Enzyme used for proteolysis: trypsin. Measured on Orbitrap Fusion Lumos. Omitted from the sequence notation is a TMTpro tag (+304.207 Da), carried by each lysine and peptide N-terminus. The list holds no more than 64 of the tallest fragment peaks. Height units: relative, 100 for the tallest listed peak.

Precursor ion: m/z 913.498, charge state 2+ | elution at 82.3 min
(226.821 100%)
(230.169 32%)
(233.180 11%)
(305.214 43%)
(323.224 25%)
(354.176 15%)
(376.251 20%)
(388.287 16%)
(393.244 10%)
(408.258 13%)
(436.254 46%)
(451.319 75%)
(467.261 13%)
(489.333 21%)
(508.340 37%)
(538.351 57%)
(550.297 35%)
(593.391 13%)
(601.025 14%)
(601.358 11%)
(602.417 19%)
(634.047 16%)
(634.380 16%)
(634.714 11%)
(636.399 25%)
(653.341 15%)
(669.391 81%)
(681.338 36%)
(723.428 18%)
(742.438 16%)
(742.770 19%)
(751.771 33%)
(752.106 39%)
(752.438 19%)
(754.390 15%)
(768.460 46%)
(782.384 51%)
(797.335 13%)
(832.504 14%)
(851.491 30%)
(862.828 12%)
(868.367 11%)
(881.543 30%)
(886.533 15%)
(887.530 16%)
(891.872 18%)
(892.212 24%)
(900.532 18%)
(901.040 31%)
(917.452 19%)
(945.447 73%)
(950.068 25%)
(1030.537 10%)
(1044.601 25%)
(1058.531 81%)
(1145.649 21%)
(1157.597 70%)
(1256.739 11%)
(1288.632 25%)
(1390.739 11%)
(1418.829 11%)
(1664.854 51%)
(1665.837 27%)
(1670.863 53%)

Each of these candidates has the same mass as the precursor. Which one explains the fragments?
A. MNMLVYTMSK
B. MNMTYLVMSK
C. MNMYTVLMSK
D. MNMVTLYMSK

B.

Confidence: 99%
What each peak is: tag ion 305.21; a1 408.26; b1 436.25; y1 451.32; y2 538.35; b2 550.30; a3 653.34; y3 669.39; b3 681.34; a4 754.39; y4 768.46; b4 782.38; y5 881.54; a5 917.45; b5 945.45; a6 1030.54; y6 1044.60; b6 1058.53; y7 1145.65; b7 1157.60; b8 1288.63; y9 1390.74